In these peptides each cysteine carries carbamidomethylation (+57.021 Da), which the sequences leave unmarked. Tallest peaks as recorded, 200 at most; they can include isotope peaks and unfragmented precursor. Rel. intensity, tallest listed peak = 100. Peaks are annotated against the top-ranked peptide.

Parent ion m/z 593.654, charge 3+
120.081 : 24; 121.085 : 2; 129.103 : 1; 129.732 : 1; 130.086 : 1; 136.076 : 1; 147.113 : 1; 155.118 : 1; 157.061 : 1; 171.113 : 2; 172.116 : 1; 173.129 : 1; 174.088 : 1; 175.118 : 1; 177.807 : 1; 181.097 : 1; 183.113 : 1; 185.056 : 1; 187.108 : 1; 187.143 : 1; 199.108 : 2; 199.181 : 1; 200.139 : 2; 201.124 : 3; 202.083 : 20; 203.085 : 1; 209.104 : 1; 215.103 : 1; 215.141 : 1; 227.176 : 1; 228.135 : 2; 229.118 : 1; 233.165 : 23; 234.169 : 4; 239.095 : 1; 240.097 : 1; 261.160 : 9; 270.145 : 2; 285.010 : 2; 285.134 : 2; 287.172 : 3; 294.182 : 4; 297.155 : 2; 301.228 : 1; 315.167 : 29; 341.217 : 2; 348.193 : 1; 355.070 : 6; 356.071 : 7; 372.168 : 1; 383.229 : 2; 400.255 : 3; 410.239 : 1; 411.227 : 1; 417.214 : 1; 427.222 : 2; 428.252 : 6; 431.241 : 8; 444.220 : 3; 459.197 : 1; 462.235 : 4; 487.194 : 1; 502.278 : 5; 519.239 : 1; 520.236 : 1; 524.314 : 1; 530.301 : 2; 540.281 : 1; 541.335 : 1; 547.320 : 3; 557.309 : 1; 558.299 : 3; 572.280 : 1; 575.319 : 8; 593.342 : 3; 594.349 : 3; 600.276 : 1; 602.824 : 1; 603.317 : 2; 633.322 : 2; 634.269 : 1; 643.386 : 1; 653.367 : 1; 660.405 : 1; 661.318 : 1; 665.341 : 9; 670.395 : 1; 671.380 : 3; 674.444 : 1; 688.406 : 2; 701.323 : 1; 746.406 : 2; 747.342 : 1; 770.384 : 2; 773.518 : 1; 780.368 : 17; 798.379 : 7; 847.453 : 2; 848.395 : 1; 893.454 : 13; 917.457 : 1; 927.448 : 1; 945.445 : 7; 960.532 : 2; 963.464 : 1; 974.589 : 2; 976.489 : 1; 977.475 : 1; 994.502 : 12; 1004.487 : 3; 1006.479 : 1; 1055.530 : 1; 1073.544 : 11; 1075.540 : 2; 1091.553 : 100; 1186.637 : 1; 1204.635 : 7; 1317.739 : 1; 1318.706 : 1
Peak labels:
147.113 y1
294.182 y2
431.241 y3
502.278 y4
665.341 y5
780.368 y6
893.454 y7
994.502 y8
1091.553 y9
1204.635 y10
602.824 y10(2+)
261.160 b2
348.193 b3
462.235 b4
575.319 b5
688.406 b6
129.103 y1-18
130.086 y1-17
976.489 y8-18
977.475 y8-17
1073.544 y9-18
1186.637 y10-18
444.220 b4-18
557.309 b5-18
558.299 b5-17
670.395 b6-18
671.380 b6-17
233.165 a2
547.320 a5
660.405 a6
171.113 int(PT-28)
173.129 int(LS-28)
174.088 int(SN-28)
181.097 int(PT-18)
183.113 int(LS-18)
187.143 int(TL-28)
199.108 int(PT)
199.181 int(LL-28)
200.139 int(NL-28)
201.124 int(LS)
202.083 int(SN)
209.104 int(AH)
215.141 int(TL)
227.176 int(LL)
228.135 int(NL)
229.118 int(LD)
285.134 int(HF)
297.155 int(LSN-18)
315.167 int(LSN)
341.217 int(NLL)
372.168 int(YAH)
427.222 int(PTLD)
428.252 int(LSNL)
487.194 int(DYAH)
519.239 int(YAHF)
661.318 int(PTLDYA)
120.081 imm(F)
136.076 imm(Y)
121.085 imm(F) 13C
172.116 int(PT-28) 13C
203.085 int(SN) 13C
234.169 a2 13C
Ranked matches:
  FLSNLLPTLDYAHFK, very strong, 99%
Modifications: none; Molecular formula: C86H127N19O22; Calculated mass: 1777.9403 Da; Share of listed intensity explained: 80%; Cleavages seen: 13 of 14; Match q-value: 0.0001; Species: Trichoplusia ni; Precursor neutral mass: 1777.940 Da; Order taken from the database: F1-L2

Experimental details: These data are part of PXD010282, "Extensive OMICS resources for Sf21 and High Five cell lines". Organisms in this study: Spodoptera frugiperda and Trichoplusia ni. Sample details: strain: High Five; material: cells; extract: tryptic peptides, high pH reversed-phase prefractionated; method: MaxQuant Andromeda peak list, HCD FTMS. Digest: trypsin. Fragment peaks have been charge-reduced to 1+ wherever their charge could be determined.